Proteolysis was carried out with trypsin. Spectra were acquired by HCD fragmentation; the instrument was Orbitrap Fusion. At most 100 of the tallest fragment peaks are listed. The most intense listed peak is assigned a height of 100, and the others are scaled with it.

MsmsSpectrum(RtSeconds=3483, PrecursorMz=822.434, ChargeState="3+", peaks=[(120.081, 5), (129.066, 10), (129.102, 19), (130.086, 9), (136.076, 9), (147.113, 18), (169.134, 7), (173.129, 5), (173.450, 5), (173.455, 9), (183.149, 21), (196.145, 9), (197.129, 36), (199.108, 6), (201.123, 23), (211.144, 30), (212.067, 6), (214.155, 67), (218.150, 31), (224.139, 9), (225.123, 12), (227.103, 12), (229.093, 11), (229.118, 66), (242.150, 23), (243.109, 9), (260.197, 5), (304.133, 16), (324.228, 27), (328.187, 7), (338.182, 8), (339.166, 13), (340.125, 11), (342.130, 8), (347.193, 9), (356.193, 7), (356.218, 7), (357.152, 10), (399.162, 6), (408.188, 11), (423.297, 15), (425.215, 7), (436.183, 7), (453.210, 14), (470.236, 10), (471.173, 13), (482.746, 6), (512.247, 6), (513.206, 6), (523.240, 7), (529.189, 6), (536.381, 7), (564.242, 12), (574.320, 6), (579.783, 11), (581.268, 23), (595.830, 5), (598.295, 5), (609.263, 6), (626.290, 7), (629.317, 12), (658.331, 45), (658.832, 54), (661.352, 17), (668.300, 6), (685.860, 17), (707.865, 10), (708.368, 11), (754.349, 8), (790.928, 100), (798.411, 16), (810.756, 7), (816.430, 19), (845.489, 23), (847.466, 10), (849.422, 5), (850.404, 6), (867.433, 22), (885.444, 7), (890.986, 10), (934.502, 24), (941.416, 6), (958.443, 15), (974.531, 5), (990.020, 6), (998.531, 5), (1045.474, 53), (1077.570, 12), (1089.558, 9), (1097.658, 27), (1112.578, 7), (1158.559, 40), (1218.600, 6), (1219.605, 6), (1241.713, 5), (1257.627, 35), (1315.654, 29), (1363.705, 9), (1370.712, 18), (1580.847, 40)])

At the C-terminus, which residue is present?
K (lysine).

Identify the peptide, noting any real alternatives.
QINNQSSIPIIVLSC(cam)HSNLEAK 0.99

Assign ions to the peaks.
mz,ion
129.102,y1-18
130.086,y1-17
147.113,y1
183.149,internal IP-28
201.123,y2-17
211.144,internal IP
214.155,a2
218.150,y2
224.139,b2-18
225.123,b2-17
229.093,internal NN
242.150,b2
243.109,internal NQ
324.228,internal IPI
338.182,b3-18
339.166,b3-17
347.193,y3
356.193,b3
357.152,internal NNQ
423.297,internal PIIV
453.210,b4-17
470.236,b4
523.240,y9^2
536.381,internal PIIVL
574.320,y5
579.783,y10^2
581.268,b5-17
598.295,b5
629.317,y11^2
661.352,y6
668.300,b6-17
685.860,y12^2
754.349,b7-18
790.928,y14^2
798.411,y7
816.430,p-18^3
847.466,y15^2
867.433,b8-18
885.444,b8
890.986,y16^2
934.502,y17^2
941.416,y8-17
958.443,y8
990.020,y18-17^2
998.531,y18^2
1045.474,y9
1077.570,b10-18
1112.578,y20^2
1158.559,y10
1257.627,y11
1370.712,y12
1580.847,y14
Probably mixed in: VEVPEDEPFGANVLK, 2+, precursor 821.92. Ions: b2 229.118, y2 260.197, b3 328.187, y8 845.489, y9 974.531, y10 1089.558, y11 1218.600, y12 1315.654